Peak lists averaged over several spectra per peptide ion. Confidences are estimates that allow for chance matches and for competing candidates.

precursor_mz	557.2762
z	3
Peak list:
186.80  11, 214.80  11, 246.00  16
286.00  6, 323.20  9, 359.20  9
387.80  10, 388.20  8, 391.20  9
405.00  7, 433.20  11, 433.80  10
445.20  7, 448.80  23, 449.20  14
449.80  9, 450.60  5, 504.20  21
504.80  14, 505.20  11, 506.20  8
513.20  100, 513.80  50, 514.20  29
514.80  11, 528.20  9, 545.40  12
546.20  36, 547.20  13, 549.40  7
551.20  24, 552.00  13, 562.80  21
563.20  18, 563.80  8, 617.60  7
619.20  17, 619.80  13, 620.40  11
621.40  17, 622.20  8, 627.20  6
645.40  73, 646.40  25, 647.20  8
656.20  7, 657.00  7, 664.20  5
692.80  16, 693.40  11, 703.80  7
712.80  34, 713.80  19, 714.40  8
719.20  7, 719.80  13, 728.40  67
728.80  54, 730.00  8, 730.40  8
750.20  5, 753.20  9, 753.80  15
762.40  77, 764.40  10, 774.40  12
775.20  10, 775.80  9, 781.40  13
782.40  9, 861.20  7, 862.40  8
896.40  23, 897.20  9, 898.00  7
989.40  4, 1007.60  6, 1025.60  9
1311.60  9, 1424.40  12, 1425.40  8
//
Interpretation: DVAFLVEDC[Carbamidomethyl]DFLVK (high, 99%)
Modified residues: carbamidomethylation on C9; Chemical formula: C76H116N16O24S; Backbone bonds with an ion: 11 of 13; Stretches of unproven order: D1-V2, D10-F11
Ion assignments: 286.00 -> b3; 359.20 -> y3; 387.80 -> b7++; 391.20 -> y6++; 433.20 -> b4; 445.20 -> b8++; 448.80 -> y7++; 504.20 -> y8-H2O++; 513.20 -> y8++; 528.20 -> b5-H2O; 546.20 -> b5; 547.20 -> b5 13C; 562.80 -> y9++; 619.20 -> y10++; 621.40 -> y5; 645.40 -> b6; 646.40 -> b6 13C; 656.20 -> b11++; 692.80 -> y11++; 703.80 -> b12-H2O++; 712.80 -> b12++; 728.40 -> y12++; 762.40 -> b13++; 764.40 -> y6-NH3; 774.40 -> b7; 781.40 -> y6; 782.40 -> y6 13C; 896.40 -> y7; 1025.60 -> y8; 1311.60 -> b11

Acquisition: Taxonomy: Danio rerio. Fragmentation was done with CID. Fragment m/z values are accurate only to about 0.5.